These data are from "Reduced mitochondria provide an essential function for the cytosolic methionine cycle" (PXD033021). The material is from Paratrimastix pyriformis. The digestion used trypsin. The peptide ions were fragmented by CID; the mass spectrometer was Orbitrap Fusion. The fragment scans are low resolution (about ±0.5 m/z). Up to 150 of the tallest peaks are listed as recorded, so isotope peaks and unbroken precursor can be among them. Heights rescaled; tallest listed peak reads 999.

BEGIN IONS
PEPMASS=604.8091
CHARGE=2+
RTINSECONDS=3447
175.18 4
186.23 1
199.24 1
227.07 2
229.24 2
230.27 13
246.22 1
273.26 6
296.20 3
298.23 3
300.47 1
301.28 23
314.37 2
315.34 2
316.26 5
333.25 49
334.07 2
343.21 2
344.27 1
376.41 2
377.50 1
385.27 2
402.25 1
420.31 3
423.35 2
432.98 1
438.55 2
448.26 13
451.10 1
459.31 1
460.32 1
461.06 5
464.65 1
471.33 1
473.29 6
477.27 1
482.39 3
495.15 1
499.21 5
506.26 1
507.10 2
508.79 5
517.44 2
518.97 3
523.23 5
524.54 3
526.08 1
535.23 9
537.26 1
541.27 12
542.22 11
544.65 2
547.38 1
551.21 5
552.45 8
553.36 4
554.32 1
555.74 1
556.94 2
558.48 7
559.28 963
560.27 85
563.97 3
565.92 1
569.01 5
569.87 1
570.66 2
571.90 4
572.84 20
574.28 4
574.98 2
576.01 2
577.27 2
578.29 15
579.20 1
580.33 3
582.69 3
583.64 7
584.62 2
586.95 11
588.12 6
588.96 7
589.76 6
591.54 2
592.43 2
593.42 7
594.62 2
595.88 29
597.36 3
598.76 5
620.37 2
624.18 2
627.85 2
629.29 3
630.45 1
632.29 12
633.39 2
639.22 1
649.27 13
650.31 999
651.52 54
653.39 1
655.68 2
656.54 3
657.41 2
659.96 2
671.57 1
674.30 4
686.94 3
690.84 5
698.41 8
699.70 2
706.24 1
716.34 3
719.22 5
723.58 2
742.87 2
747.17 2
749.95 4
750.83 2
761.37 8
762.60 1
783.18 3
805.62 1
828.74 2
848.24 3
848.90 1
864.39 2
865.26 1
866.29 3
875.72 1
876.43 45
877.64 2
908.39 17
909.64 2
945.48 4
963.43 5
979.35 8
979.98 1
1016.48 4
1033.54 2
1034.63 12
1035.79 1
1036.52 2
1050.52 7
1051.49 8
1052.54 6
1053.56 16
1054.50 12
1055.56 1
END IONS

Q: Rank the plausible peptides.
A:
* [TMT6plex]-AFSDPESAR [99%]

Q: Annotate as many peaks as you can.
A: 301.28 (b1), 333.25 (y3), 559.28 (y5), 560.27 (y5 13C), 595.88 (parent-H2O(2+)), 650.31 (b4), 876.43 (b6)

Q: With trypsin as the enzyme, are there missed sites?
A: The peptide contains none.

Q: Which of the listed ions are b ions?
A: b1, b4 and b6.

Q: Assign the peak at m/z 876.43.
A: That's b6 at m/z 876.43, in other words the first 6 residues (AFSDPE), charge 1+.

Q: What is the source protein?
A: E3 ubiquitin-protein ligase (PAPYR_3188, A0ABQ8UN07), residues 1451 to 1459.